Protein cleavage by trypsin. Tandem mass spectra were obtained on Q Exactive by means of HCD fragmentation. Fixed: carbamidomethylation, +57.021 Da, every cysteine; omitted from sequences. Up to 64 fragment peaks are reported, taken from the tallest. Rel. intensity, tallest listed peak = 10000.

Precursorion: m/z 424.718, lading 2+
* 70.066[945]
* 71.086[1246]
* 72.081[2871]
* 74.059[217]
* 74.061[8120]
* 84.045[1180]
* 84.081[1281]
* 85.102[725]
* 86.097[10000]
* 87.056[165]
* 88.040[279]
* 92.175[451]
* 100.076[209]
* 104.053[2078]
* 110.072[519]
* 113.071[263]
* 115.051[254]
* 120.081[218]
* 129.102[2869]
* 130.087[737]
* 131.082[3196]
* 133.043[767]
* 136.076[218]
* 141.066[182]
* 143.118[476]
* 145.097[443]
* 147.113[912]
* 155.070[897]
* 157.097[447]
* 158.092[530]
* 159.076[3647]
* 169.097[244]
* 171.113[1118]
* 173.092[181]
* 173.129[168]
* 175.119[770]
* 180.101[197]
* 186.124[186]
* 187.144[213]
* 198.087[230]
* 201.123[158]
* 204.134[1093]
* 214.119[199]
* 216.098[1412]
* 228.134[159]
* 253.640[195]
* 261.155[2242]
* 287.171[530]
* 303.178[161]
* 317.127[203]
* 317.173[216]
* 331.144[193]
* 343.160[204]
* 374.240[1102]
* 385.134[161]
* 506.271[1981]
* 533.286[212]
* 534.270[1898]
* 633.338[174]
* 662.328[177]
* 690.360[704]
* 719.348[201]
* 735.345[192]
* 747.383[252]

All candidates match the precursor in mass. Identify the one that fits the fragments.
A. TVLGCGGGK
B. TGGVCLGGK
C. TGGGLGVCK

B.

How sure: high, 99%
Annotation: 86.097 immonium L/I | 74.061 a1 | 159.076 b2 | 131.082 a2 | 72.081 immonium V | 129.102 y1-H2O | 261.155 y3 | 534.270 y5 | 216.098 b3 | 84.081 immonium K-NH3 | 171.113 internal LG | 374.240 y4 | 204.134 y2 | 147.113 y1 | 133.043 immonium C(cam) | 130.087 y1-NH3 | 690.360 y7 | 143.118 internal LG-CO | 157.097 internal GV | 115.051 internal GG | 747.383 y8 | 198.087 b3-H2O | 317.173 y6 2+ | 317.127 internal GVC | 214.119 internal GGV | 331.144 internal CLG | 186.124 y2-H2O | 141.066 b2-H2O | 633.338 y6 | 87.056 internal GG-CO | 228.134 internal LGG